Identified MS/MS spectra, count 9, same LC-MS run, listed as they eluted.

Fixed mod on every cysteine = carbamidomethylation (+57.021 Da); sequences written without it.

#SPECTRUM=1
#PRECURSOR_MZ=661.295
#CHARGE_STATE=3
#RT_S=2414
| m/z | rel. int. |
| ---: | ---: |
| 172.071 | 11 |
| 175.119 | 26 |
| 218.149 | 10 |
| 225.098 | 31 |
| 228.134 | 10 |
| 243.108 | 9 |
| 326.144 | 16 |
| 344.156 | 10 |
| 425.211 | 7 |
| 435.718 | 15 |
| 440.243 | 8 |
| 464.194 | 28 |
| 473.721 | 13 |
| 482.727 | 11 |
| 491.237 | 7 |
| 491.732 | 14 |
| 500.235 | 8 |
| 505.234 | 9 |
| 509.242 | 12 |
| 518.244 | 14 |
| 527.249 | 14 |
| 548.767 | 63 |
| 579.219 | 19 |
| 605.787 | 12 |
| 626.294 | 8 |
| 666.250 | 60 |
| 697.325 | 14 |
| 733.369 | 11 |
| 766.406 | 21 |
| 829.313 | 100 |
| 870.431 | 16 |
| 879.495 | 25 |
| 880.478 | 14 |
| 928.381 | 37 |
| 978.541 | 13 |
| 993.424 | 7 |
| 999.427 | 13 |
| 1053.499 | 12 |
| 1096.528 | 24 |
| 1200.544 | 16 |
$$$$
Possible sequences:
1) SHTKGDAPSTAVYSDCER picked at isotope +1	high, 99%
Fragment annotation:
y6 829.313
y5 666.250
y7 928.381
b2 225.098
y3 464.194
y1 175.119
y4 579.219
b3 326.144
b11-H2O++ 518.244
b11++ 527.249
b10++ 491.732
b7 697.325
y8 999.427
b11 1053.499
b10-H2O++ 482.727
b6 626.294

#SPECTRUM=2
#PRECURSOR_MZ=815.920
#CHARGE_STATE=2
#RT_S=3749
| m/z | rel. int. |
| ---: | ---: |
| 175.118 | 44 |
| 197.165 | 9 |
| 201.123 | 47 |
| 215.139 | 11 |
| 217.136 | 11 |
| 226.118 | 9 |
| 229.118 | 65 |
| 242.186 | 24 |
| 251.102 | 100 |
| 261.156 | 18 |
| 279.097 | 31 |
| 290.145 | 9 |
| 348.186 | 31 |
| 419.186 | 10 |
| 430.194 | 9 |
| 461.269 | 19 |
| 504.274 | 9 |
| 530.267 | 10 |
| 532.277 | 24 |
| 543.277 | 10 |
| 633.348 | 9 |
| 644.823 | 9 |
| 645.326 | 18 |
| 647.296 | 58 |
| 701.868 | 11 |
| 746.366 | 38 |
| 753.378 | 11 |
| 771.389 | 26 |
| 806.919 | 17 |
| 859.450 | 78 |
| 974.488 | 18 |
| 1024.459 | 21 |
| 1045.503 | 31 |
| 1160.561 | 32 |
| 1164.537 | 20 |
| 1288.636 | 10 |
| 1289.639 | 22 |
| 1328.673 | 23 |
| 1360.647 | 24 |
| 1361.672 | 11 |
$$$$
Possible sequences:
1) EVIKDADPETALSNK picked at isotope +1	high, 99%
Fragment annotation:
y8 859.450
b2 229.118
a2 201.123
y11 1160.561
y3 348.186
y10 1045.503
b7 771.389
int. IK 242.186
y12 iso1 1289.639
y4 461.269
y9 974.488
y12++ iso1 645.326
y2 261.156
prec-NH3++ 806.919
b7-H2O 753.378
y12 1288.636
y12++ 644.823
int. KDAD 430.194
y6 633.348

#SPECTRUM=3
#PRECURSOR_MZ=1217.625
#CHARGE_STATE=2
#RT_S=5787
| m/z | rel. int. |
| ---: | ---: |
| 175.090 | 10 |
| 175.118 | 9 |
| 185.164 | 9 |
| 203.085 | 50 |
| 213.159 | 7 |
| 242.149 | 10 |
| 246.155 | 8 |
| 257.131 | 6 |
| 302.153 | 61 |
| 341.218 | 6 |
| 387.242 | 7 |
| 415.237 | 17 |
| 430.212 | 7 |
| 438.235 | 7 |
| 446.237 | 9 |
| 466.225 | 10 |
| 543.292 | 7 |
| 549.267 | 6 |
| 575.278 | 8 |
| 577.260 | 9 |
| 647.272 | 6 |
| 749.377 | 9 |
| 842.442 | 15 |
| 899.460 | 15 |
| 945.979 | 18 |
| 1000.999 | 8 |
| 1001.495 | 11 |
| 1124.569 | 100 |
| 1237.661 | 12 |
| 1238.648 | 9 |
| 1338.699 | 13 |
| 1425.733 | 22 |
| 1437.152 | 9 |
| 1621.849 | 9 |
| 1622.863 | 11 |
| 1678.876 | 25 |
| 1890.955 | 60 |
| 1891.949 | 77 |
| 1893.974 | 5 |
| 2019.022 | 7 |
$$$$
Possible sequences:
1) AMVIQPDGPVSTLPQGPGIEAEAR picked at isotope +1	high, 99%
Fragment annotation:
y11 1124.569
y19 iso1 1891.949
b3 302.153
y19 1890.955
b2 203.085
y17 1678.876
y14 1425.733
y19++ 945.979
b4 415.237
y9 899.460
y8 842.442
y13 1338.699
y12 1237.661
y20-NH3++ 1001.495
y16 iso1 1622.863
a2 175.090
int. IQ 242.149
y4 446.237
int. VI-CO 185.164
y16 1621.849
y1 175.118
y2 246.155
y20-H2O++ 1000.999
y5 575.278
a4 387.242
b5 543.292
int. VI 213.159
y20 2019.022
int. VIQ 341.218

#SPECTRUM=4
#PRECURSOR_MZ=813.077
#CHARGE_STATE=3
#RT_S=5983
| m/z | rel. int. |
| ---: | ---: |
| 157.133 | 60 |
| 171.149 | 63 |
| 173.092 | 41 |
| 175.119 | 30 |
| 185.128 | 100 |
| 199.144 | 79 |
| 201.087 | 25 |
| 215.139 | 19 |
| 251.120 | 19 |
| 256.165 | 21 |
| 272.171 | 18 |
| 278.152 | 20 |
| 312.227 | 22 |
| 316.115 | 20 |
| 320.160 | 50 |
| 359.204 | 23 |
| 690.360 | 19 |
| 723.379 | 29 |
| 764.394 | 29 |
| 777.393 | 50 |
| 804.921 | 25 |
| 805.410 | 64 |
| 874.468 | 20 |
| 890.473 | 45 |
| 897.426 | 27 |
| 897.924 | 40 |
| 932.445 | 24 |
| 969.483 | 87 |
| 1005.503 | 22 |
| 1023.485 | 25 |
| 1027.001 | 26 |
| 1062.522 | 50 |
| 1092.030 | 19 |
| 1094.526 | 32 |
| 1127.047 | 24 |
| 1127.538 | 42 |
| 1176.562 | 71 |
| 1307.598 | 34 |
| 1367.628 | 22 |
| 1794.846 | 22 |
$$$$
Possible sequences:
1) VVLASATPSLESWANADAGKYER picked at isotope +2	fairly high, 90%
Fragment annotation:
b2 199.144
a2 171.149
y16++ iso1 897.924
y10 1094.526
y1 175.119
y6 723.379
y16++ 897.426
y19++ 1027.001
y9 1023.485
y12 1367.628
b3 312.227

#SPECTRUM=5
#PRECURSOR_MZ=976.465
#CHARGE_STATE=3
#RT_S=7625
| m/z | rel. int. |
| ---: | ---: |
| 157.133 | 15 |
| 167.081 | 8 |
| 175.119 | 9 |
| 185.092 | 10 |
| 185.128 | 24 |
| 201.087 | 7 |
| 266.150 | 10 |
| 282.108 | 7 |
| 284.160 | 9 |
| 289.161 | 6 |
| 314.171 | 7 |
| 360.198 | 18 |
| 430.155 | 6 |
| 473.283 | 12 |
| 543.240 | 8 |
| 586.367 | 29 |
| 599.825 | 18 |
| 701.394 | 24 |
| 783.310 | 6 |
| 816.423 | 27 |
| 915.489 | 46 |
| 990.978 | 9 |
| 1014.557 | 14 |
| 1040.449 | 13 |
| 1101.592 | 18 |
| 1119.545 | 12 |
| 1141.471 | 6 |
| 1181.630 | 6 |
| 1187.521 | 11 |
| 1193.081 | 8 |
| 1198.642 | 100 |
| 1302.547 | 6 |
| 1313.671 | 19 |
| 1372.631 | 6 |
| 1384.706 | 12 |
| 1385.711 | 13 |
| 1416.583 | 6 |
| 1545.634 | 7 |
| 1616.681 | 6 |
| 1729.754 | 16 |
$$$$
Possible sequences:
1) IAENDFGSLGDTSTLADPSVVDDLIANR and a sodium ion in place of a proton (+21.982 Da), position not fixed by the fragments	fairly high, 90%
Fragment annotation:
y11 1198.642
y8 915.489
y5 586.367
y7 816.423
y6 701.394
b2 185.128
y12 1313.671
y11++ 599.825
y3 360.198
y10 1101.592
b17 1729.754
a2 157.133
y9 1014.557
y13 iso1 1385.711
y13 1384.706
y4 473.283
y22++ 1119.545
int. PS 185.092
int. PSV-H2O 266.150
y1 175.119
y19++ 990.978
int. PSV 284.160
b5 543.240
y23++ 1193.081
int. PS-H2O 167.081
int. AE 201.087
b3 314.171
int. AEND 430.155
y2 289.161
b11 1141.471

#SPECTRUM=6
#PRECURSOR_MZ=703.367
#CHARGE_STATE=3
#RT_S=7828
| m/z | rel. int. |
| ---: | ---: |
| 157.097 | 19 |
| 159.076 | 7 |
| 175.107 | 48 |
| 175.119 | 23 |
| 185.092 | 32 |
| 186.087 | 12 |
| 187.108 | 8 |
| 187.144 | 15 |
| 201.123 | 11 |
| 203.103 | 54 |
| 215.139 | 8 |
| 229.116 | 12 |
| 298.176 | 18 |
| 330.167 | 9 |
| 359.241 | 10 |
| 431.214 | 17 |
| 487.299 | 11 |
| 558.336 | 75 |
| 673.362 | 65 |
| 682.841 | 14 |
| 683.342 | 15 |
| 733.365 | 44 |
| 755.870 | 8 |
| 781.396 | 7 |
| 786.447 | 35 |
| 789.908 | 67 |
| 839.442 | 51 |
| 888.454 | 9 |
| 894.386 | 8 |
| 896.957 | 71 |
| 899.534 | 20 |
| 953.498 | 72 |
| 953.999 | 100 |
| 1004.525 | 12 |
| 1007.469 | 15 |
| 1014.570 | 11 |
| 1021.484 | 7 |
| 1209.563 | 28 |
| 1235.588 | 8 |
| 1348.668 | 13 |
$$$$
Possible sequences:
1) TTLDVLTAEQDLLDAQLAR, carrying a sodium ion in place of a proton (+21.982 Da) at an undetermined site	fairly high, 90%
Fragment annotation:
y17++ iso1 953.999
y5 558.336
y17++ 953.498
y16++ 896.957
y14++ 789.908
y6 673.362
b2 203.103
y15++ 839.442
a2 175.107
y13++ 733.365
y7 786.447
b2-H2O 185.092
b11 1209.563
y1 175.119
y8 899.534
b3-H2O 298.176
b4 431.214
int. TL-CO 187.144
y12++ iso1 683.342
y12++ 682.841
y4 487.299
y3 359.241
int. TLD 330.167
int. TL 215.139
y14-NH3++ 781.396

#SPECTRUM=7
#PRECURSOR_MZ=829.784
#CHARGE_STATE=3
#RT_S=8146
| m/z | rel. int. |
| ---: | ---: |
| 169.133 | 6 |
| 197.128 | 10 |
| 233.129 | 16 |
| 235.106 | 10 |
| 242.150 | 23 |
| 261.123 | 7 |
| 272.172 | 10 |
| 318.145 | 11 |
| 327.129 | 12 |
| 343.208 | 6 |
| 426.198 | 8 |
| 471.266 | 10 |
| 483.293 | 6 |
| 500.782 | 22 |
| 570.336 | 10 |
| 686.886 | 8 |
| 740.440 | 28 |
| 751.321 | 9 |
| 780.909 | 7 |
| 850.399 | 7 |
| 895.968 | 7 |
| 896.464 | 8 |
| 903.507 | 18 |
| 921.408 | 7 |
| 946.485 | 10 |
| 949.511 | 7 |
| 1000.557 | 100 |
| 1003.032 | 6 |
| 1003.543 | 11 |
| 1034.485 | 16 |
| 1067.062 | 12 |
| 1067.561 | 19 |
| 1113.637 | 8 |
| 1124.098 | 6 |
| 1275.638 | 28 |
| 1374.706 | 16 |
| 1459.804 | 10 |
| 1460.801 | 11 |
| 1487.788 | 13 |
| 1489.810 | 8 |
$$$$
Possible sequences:
1) GAIIGALTMVPNDVIPYGLVQAPR with a sodium ion in place of a proton (+21.982 Da) (unlocalised)	fairly high, 90%
Fragment annotation:
y9 1000.557
b13 1275.638
y7 740.440
b3 242.150
y9++ 500.782
y20++ iso1 1067.561
y8 903.507
b14 1374.706
int. PY-CO 233.129
b15 1487.788
y20++ 1067.062
int. PYG 318.145
y18++ iso1 1003.543
a15 iso1 1460.801
y5 570.336
a15 1459.804
int. VP 197.128
y17++ 946.485
y2 272.172
y4 471.266
y16++ iso1 896.464
y10 1113.637
int. PY 261.123
y16++ 895.968
y14++ 780.909
y18++ 1003.032
int. VP-CO 169.133
y3 343.208
b6 483.293

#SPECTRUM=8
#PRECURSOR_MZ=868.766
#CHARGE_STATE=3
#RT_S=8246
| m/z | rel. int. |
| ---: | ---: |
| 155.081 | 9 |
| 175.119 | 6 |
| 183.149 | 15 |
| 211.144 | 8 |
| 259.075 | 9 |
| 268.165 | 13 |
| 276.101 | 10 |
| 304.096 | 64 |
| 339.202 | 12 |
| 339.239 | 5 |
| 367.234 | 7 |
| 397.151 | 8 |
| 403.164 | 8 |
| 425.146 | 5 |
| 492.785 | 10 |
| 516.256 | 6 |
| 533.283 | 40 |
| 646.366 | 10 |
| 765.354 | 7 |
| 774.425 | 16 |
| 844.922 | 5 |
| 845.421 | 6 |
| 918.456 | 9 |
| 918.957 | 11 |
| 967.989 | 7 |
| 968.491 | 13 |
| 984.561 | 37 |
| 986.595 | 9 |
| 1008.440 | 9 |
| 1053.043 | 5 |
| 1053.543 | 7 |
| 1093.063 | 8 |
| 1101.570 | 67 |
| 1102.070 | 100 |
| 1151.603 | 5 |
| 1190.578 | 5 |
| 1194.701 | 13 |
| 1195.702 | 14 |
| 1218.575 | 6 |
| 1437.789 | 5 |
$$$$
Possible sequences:
1) DGMVPGIVFGGDNEPLPIQIPFNR with a sodium ion in place of a proton (+21.982 Da); the site is not settled	fairly high, 90%
Fragment annotation:
y20++ iso1 1102.070
y20++ 1101.570
b3 304.096
y4 533.283
y8 984.561
y6 774.425
int. PL-CO 183.149
y10 iso1 1195.702
int. PGI 268.165
y17++ iso1 968.491
y10 1194.701
int. PIQ 339.202
y16++ iso1 918.957
y5 646.366
a3 276.101
y8++ 492.785
int. PG 155.081
y16++ 918.456
y20-NH3++ 1093.063
int. PL 211.144
b4 403.164
y17++ 967.989
int. VPGI 367.234
y19++ iso1 1053.543
y15++ iso1 845.421
y4-NH3 516.256
y1 175.119
y15++ 844.922
y12 1437.789
y19++ 1053.043

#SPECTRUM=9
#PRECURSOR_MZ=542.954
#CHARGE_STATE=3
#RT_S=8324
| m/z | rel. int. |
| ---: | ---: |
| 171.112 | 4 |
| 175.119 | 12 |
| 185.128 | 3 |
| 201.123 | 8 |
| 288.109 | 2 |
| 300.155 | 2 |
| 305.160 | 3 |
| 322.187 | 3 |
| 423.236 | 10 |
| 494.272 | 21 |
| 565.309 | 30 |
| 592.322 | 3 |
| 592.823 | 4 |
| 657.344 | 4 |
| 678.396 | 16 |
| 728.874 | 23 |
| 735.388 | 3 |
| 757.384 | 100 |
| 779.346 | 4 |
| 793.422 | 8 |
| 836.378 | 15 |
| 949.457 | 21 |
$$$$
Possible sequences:
1) IGGSEALLADLAATFR with a sodium ion in place of a proton (+21.982 Da) (unlocalised)	fairly high, 90%
Fragment annotation:
y15++ 757.384
y5 565.309
y14++ 728.874
y4 494.272
b10 949.457
y6 678.396
y1 175.119
y3 423.236
y7 793.422
b2 171.112
y2 322.187
y2-NH3 305.160
int. AL 185.128
int. LAD 300.155

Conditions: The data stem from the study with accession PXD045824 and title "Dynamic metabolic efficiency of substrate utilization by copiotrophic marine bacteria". The study covers Alteromonas macleodii and Ruegeria pomeroyi DSS-3. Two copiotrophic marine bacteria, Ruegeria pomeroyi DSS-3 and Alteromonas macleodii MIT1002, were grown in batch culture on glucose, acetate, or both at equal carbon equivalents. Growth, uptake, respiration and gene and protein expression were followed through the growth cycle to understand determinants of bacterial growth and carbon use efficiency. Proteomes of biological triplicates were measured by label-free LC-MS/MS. Experimental condition: strain: DSS-3; material: cells; medium: acetate. Proteolytic enzyme: trypsin. Acquisition was done on Orbitrap Fusion.